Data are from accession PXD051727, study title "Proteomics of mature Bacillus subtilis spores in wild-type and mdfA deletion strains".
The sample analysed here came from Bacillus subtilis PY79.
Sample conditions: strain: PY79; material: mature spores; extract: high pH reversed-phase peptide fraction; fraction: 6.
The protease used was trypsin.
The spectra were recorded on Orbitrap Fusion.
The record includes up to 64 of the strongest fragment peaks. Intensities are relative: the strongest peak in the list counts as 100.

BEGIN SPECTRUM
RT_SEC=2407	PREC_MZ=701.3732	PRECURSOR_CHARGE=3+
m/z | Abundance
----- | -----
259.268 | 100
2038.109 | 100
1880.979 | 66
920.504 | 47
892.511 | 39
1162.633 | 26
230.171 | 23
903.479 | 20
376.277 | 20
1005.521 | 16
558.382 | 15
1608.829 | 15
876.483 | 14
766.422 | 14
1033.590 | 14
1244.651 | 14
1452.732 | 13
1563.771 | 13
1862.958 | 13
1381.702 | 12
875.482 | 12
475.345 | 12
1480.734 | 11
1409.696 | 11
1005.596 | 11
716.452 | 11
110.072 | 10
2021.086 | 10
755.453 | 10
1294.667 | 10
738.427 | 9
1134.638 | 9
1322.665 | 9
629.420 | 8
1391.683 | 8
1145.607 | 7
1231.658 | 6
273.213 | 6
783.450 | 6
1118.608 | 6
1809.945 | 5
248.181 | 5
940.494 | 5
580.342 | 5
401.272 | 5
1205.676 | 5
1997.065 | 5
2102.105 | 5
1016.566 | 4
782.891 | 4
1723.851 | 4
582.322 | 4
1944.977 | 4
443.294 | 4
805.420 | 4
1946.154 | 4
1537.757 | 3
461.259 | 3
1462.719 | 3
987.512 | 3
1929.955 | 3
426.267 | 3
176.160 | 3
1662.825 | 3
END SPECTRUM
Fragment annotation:
| m/z | ion |
|---|---|
| 110.072 | H immonium |
| 230.171 | cleaved tag |
| 376.277 | y1 |
| 426.267 | b2-NH3 |
| 443.294 | b2 |
| 475.345 | y2 |
| 558.382 | y3-CH4SO |
| 580.342 | b4-NH3 |
| 629.420 | y4-CH4SO |
| 716.452 | y5-CH4SO |
| 755.453 | a5 |
| 766.422 | b5-NH3 |
| 783.450 | b5 |
| 876.483 | y6-CH4SO |
| 892.511 | a6 |
| 903.479 | b6-NH3 |
| 920.504 | b6 |
| 1005.521 | y7-CH4SO |
| 1005.596 | a7 |
| 1016.566 | b7-NH3 |
| 1033.590 | b7 |
| 1118.608 | y8-CH4SO |
| 1134.638 | a8 |
| 1145.607 | b8-NH3 |
| 1162.633 | b8 |
| 1294.667 | a9 |
| 1322.665 | b9 |
| 1381.702 | a10 |
| 1391.683 | b10-H2O |
| 1409.696 | b10 |
| 1452.732 | a11 |
| 1462.719 | b11-H2O |
| 1480.734 | b11 |
| 1563.771 | b12-CH4SO |
| 2102.105 | precursor |
ID: (+229.16)-GRPGWHIEC(+57.02)SAM(+15.99)VK(+229.16) 99%
PTMs: a TMT 6/10/11-plex tag on the N-terminus, carbamidomethylation on C9, oxidation on M12 and a TMT 6/10/11-plex tag on K14
Precursor error: +0.5 ppm
Matched intensity: 51%
Source protein: Cysteine--tRNA ligase (cysS, Q06752)
Measured neutral mass: 2101.098 Da
Order not shown by the fragments: G1-R2, P3-W5